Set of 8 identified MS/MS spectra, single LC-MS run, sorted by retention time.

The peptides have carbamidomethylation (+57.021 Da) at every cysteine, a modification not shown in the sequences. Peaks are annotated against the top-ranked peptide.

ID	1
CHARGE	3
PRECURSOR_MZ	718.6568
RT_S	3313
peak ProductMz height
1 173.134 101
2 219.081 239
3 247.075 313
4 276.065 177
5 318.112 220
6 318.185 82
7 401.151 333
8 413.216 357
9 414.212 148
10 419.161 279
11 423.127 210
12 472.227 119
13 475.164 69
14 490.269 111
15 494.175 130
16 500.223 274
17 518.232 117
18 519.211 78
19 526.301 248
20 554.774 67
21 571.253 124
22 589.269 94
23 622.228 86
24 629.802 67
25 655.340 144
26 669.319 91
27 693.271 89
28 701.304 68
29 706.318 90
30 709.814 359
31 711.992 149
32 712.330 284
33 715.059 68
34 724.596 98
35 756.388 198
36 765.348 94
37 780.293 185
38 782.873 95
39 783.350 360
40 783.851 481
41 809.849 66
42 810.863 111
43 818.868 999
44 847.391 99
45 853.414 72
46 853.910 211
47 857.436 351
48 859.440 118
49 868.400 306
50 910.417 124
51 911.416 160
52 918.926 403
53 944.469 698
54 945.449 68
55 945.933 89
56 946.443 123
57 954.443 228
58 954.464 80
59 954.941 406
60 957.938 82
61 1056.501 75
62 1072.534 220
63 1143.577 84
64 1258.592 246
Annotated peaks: 413.22 (y3 +HEK), 526.30 (y4 +I), 655.34 (y5 +E), 756.39 (y6 +T), 857.44 (y7 +T), 944.47 (y8 +S), 1072.53 (y9 +Q), 1143.58 (y10 +A), 1258.59 (y11 +D), 629.80 (y11²⁺), 709.81 (y12²⁺ +C), 783.35 (y13²⁺ +F), 818.87 (y14²⁺ +A), 868.40 (y15²⁺ +V), 918.93 (y16²⁺ +T), 954.44 (y17²⁺ +A), 247.08 (b2 +DM), 318.11 (b3 +A), 419.16 (b4 +T), 518.23 (b5 +V), 589.27 (b6 +A), 701.30 (y12-NH3²⁺), 910.42 (y16-NH3²⁺), 945.45 (y17-H2O²⁺), 945.93 (y17-NH3²⁺), 401.15 (b4-H2O), 500.22 (b5-H2O), 571.25 (b6-H2O), 219.08 (a2), 276.07 (int CD), 475.16 (int CDAQ), 494.18 (int AFCD), 783.85 (y13²⁺ iso1), 946.44 (y17-NH3²⁺ iso1), 954.94 (y17²⁺ iso1)
Potential peptides:
* DMATVAFCDAQSTTEIHEK: 0.99
Calculated monoisotopic mass: 2152.9405 Da | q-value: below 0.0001

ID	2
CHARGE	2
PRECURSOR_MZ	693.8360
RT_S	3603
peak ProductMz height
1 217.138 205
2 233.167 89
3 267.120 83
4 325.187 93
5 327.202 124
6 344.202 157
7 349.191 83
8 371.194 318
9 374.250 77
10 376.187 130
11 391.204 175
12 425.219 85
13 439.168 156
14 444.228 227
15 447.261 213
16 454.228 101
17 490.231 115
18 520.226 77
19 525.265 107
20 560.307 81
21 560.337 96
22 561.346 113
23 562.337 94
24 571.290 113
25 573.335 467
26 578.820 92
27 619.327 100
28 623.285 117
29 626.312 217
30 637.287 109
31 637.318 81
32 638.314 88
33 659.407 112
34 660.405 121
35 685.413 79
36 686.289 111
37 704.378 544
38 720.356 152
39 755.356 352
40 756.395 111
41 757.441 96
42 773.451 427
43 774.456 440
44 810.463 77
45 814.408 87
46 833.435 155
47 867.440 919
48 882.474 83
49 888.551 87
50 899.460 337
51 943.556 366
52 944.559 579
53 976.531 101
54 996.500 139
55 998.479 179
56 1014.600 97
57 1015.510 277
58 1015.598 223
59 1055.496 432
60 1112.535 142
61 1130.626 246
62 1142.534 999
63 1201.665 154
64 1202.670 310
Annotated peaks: 573.34 (y5), 704.38 (y6 +M), 867.44 (y7 +Y), 998.48 (y8 +M), 1055.50 (y9 +G), 1142.53 (y10 +S), 520.23 (b5), 425.22 (y7-H2O²⁺), 217.14 (a2), 439.17 (int SGMY)
Potential peptides:
* MISGMYMGEIVR: 0.99
Calculated monoisotopic mass: 1385.6505 Da | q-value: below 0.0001

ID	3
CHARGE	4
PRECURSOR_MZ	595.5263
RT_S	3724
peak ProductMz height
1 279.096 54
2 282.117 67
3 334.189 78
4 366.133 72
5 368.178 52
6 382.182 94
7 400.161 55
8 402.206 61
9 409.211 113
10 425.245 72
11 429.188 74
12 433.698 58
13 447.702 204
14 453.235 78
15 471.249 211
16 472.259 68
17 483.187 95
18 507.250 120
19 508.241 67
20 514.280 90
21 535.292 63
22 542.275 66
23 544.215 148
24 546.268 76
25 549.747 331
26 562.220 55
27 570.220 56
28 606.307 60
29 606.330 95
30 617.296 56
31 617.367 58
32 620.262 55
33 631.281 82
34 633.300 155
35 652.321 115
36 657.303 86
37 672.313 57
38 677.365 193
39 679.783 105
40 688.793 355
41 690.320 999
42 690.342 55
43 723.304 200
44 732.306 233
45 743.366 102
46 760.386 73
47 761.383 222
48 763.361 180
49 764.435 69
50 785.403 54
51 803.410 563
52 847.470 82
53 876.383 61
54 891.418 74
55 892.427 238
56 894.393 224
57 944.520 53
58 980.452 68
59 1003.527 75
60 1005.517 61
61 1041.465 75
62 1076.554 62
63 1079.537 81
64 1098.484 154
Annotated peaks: 409.21 (y3 +FDK), 546.27 (y4 +H), 633.30 (y5 +S), 690.32 (y6 +G), 803.41 (y7 +I), 402.21 (y7²⁺), 1003.53 (y9 +SL), 743.37 (y13²⁺), 334.19 (b3 +HPV), 471.25 (b4 +H), 763.36 (b6 +YE), 382.18 (b6²⁺), 894.39 (b7 +M), 447.70 (b7²⁺), 1041.47 (b8 +F), 1098.48 (b9 +G), 549.75 (b9²⁺), 631.28 (b10²⁺ +Y), 688.79 (b11²⁺ +D), 732.31 (b12²⁺ +S), 672.31 (y6-H2O), 785.40 (y7-H2O), 453.24 (b4-H2O), 876.38 (b7-H2O), 679.78 (b11-H2O²⁺), 723.30 (b12-H2O²⁺), 366.13 (int YDS), 400.16 (int HFD), 429.19 (int GSHF), 483.19 (int FGYD)
Potential peptides:
* HPVHYEMFGYDSLIGSHFDK: 0.99
Calculated monoisotopic mass: 2378.0790 Da | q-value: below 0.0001

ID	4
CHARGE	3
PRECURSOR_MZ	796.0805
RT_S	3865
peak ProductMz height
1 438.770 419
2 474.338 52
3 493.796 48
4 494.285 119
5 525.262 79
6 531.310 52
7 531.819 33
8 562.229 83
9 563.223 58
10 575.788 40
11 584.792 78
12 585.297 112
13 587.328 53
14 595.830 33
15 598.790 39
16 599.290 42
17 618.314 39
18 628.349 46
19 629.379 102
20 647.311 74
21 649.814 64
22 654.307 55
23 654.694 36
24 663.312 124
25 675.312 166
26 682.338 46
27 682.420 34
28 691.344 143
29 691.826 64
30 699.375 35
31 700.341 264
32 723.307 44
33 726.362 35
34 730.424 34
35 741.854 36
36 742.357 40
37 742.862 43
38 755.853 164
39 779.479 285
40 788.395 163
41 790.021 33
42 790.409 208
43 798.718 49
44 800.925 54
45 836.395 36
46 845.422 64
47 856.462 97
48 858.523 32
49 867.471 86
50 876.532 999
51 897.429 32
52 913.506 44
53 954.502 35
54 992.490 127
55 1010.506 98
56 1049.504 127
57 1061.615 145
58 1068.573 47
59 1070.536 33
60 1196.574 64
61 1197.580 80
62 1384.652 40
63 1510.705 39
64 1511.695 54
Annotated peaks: 474.34 (y4), 682.42 (y6 +AH), 779.48 (y7 +P), 876.53 (y8 +P), 438.77 (y8²⁺), 1061.62 (y10 +GQ), 531.31 (y10²⁺), 595.83 (y11²⁺ +E), 856.46 (y16²⁺), 1068.57 (y20²⁺), 562.23 (b5), 675.31 (b6 +I), 788.40 (b7 +I), 845.42 (b8 +G), 992.49 (b9 +F), 1049.50 (b10 +G), 525.26 (b10²⁺), 1196.57 (b11 +F), 598.79 (b11²⁺), 663.31 (b12²⁺ +E), 691.83 (b13²⁺ +G), 1510.71 (b14 +Q), 755.85 (b14²⁺), 858.52 (y8-H2O), 493.80 (y9-H2O²⁺), 494.29 (y9-NH3²⁺), 587.33 (y11-NH3²⁺), 654.31 (b12-H2O²⁺), 790.41 (precursor-NH3³⁺), 629.38 (int PPAHLL), 599.29 (b11²⁺ iso1), 1197.58 (b11 iso1)
Potential peptides:
* YSSSHIIGFGFEGQPPAHLLTK: 0.99
Calculated monoisotopic mass: 2385.2117 Da | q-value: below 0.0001

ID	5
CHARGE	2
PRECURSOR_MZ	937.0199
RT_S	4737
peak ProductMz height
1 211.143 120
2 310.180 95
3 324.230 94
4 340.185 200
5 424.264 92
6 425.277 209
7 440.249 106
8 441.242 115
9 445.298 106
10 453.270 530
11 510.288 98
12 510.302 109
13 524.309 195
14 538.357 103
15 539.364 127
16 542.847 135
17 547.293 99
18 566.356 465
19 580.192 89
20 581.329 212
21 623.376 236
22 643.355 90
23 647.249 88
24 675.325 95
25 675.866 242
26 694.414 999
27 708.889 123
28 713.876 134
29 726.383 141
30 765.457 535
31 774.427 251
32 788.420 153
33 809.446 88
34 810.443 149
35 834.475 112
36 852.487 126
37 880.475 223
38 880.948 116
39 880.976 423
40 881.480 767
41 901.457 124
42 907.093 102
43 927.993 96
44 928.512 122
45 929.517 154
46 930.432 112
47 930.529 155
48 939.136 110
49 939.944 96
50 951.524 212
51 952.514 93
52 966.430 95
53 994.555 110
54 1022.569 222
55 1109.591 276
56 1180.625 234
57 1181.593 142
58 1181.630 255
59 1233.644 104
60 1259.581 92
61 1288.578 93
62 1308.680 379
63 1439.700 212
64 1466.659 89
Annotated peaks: 310.18 (y2 +YK), 524.31 (y4 +TL), 880.48 (y18²⁺), 211.14 (b2 +IP), 324.23 (b3 +L), 453.27 (b4 +E), 566.36 (b5 +I), 623.38 (b6 +G), 694.41 (b7 +A), 765.46 (b8 +A), 852.49 (b9 +S), 994.56 (b11 +AA), 1233.64 (y13-NH3), 834.48 (b9-H2O), 425.28 (a4), 538.36 (a5), 928.51 (precursor-NH3²⁺), 340.19 (int PLE), 581.33 (int PLEIGA), 880.98 (y18²⁺ iso1), 881.48 (y18²⁺ iso2)
Potential peptides:
* IPLEIGAASAAANGLTLYK: 0.98
Calculated monoisotopic mass: 1872.0357 Da | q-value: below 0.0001

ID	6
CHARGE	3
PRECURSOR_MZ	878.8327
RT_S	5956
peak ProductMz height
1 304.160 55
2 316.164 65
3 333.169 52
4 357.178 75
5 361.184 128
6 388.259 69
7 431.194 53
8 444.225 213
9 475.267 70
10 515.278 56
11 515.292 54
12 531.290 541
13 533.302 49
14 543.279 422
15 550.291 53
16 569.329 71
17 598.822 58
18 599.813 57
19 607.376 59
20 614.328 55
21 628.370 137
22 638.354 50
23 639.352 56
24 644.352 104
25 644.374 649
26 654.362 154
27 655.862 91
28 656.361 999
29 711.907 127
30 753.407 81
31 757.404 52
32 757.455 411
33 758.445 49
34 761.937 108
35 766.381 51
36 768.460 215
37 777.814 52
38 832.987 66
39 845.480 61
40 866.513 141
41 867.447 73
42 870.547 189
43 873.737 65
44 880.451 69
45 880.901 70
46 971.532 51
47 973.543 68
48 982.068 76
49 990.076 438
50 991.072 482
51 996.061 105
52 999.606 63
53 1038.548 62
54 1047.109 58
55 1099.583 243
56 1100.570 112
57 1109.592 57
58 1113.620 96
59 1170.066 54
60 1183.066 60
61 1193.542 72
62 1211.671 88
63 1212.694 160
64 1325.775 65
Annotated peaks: 304.16 (y2 +ER), 361.18 (y3 +G), 531.29 (y5 +GL), 644.37 (y6 +I), 757.46 (y7 +I), 870.55 (y8 +L), 1113.62 (y10 +DQ), 1212.69 (y11 +V), 1325.78 (y12 +L), 768.46 (y14²⁺ +PI), 990.08 (y18²⁺), 1211.67 (y23²⁺), 543.28 (b6), 656.36 (b7 +I), 753.41 (b8 +P), 971.53 (b10 +FA), 1099.58 (b11 +Q), 638.35 (b7-H2O), 628.37 (a7), 316.16 (int PFA), 357.18 (int DQL), 444.23 (int PFAQ), 654.36 (int PFAQPI)
Potential peptides:
* VIASDGIPFAQPILVDQLIIGLGER: 0.99
Calculated monoisotopic mass: 2633.4792 Da | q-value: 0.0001 | From protein: Plastocyanin-like domain-containing protein (KXQ929_LOCUS48995, A0A820LWE7)

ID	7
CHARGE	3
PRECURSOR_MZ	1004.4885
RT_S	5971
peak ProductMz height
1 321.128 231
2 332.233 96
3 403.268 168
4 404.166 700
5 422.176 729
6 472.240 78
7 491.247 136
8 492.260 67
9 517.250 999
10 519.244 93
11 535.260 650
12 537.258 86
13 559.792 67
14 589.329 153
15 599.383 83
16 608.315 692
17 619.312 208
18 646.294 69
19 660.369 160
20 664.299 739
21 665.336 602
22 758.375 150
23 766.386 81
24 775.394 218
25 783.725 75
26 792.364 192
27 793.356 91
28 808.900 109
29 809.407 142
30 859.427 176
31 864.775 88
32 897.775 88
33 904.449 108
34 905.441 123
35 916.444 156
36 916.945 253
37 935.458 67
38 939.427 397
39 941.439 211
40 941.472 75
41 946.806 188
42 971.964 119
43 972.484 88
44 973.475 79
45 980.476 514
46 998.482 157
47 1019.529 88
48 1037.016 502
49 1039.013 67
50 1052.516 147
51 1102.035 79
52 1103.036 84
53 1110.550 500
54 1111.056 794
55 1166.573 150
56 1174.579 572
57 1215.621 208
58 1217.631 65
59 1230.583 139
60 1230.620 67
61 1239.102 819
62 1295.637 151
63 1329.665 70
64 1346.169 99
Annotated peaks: 332.23 (y3 +GKK), 403.27 (y4 +A), 589.33 (y6 +GE), 660.37 (y7 +A), 775.39 (y8 +D), 904.45 (y9 +E), 559.79 (y11²⁺ +TL), 1215.62 (y12 +P), 608.32 (y12²⁺), 1329.67 (y13 +N), 665.34 (y13²⁺), 758.38 (y14²⁺ +W), 808.90 (y15²⁺ +T), 859.43 (y16²⁺ +T), 916.44 (y17²⁺ +N), 980.48 (y18²⁺ +Q), 1037.02 (y19²⁺ +L), 1110.55 (y20²⁺ +F), 1174.58 (y21²⁺ +Q), 1239.10 (y22²⁺ +E), 1295.64 (y23²⁺ +L), 1346.17 (y24²⁺ +T), 897.78 (y24³⁺), 946.81 (y25³⁺ +F), 321.13 (b2 +(ac)-MF), 422.18 (b3 +T), 535.26 (b4 +L), 664.30 (b5 +E), 792.36 (b6 +Q), 939.43 (b7 +F), 1052.52 (b8 +L), 971.96 (y18-NH3²⁺), 1102.04 (y20-NH3²⁺), 1230.58 (y22-NH3²⁺), 404.17 (b3-H2O), 517.25 (b4-H2O), 646.29 (b5-H2O), 998.48 (precursor-H2O³⁺), 472.24 (int TLEQ), 491.25 (int FTLE), 809.41 (y15²⁺ iso1), 916.95 (y17²⁺ iso1), 1111.06 (y20²⁺ iso1)
Potential peptides:
* (ac)-MFTLEQFLQNTTWNPTLEDAGEAGKK: 0.99
Calculated monoisotopic mass: 3010.4382 Da | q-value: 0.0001

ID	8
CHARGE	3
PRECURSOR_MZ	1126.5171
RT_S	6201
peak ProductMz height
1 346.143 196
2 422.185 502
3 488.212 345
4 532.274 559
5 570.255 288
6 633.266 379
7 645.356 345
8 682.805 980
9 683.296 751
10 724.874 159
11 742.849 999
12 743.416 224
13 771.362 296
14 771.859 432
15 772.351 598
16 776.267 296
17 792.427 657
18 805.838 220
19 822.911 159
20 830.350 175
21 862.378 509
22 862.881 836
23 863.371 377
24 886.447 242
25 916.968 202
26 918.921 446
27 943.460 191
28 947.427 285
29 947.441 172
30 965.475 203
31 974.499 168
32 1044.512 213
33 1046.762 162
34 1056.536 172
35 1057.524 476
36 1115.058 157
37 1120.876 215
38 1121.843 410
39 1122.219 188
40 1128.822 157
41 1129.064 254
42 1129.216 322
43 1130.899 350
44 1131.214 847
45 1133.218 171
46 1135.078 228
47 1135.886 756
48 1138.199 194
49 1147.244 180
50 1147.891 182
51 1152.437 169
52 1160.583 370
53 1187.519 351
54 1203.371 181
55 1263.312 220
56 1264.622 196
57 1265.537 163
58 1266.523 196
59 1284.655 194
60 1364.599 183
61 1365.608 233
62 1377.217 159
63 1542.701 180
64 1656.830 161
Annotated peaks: 422.19 (y3 +CSR), 683.30 (y5 +NF), 830.35 (y6 +F), 943.46 (y7 +L), 1187.52 (y9 +ED), 742.85 (y12²⁺ +PSL), 771.36 (y13²⁺ +G), 776.27 (b7), 1152.44 (b10 +YNV), 1265.54 (b11 +L), 1364.60 (b12 +V), 771.86 (y13²⁺ iso1), 1365.61 (b12 iso1)
Potential peptides:
* WCGAEGDYNVLVMDLLGPSLEDLFNFCSR: 0.90
Calculated monoisotopic mass: 3376.5203 Da | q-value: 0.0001

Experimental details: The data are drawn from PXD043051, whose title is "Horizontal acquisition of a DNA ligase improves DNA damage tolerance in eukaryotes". Taxonomy: Adineta vaga. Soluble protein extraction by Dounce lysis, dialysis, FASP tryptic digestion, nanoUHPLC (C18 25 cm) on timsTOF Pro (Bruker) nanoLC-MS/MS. Sample details: material: whole animal soluble protein extract. Digestion of the proteins employed trypsin. For these measurements the instrument was timsTOF Pro.